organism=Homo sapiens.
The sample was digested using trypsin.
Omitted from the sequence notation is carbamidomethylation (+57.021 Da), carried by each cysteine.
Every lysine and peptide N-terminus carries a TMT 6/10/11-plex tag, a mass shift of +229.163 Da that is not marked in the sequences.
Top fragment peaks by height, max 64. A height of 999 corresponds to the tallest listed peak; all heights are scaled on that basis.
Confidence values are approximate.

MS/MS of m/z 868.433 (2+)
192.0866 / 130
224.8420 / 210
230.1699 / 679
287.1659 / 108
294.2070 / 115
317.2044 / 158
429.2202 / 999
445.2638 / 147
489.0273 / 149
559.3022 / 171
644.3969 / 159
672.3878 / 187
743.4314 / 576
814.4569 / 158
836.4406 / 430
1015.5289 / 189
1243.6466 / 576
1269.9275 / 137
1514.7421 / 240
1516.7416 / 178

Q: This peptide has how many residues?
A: 16 residues in total.

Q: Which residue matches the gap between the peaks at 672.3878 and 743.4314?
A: The gap comes to 71.0436. The residue that fits is alanine (A), residue mass 71.0371.

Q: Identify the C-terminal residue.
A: R, that is, arginine.

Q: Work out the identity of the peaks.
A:
317.20 → b1
445.26 → b2
559.30 → b4
672.39 → b5
743.43 → b6
814.46 → b7
1015.53 → b10
1243.65 → b12
429.22 → y4-CH4SO
644.40 → a5
230.17 → tag ion

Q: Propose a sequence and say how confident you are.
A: SQGGLAAGGSLDM(ox)NGR
Probability: 99%

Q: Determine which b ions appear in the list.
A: b1, b2, b4, b5, b6, b7, b10 and b12.

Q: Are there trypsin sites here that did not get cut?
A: None present.